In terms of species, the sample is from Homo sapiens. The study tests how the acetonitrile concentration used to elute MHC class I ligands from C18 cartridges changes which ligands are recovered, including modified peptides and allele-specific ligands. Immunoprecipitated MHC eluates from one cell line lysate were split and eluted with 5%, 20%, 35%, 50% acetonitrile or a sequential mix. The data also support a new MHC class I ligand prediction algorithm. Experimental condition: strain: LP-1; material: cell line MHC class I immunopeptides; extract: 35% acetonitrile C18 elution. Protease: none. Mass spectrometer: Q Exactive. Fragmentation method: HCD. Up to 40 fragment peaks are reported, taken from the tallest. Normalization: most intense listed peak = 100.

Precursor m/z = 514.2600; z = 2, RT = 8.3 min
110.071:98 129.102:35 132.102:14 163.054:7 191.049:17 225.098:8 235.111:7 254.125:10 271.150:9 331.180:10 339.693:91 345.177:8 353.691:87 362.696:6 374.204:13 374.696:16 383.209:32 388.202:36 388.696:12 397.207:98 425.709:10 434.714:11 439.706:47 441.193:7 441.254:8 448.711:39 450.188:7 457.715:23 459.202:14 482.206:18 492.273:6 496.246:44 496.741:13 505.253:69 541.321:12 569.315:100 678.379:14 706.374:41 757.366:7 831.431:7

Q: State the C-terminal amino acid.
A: L/I (leucine or isoleucine).

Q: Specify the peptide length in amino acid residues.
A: 9 residues long.

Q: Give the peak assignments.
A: {"b5": 569.32, "b7++": 397.21, "immonium H": 110.07, "b6++": 353.69, "precursor-H2O++": 505.25, "b8-H2O++": 439.71, "b6": 706.37, "b8++": 448.71, "b7-H2O++": 388.20, "int. SC": 191.05, "y4": 459.20, "y1": 132.10, "a6": 678.38, "a5": 541.32, "b7-NH3++": 388.70, "b2-NH3": 254.13, "b2": 271.15, "int. HS": 225.10, "b4": 441.25, "b6-NH3++": 345.18, "y2": 235.11, "y7": 757.37, "int. SC-CO": 163.05, "y4-H2O": 441.19}

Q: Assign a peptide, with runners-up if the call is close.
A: NRLGQHSCL
Confidence: firm

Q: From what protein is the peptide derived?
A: Zinc finger protein 330 (ZNF330, Q9Y3S2), residues 179 to 187.

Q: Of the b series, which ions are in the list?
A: b2, b4, b5, b6, b7 and b8.

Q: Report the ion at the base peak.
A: The signal at m/z 569.315 is annotated b5: the first 5 residues (NRLGQ), charge 1+.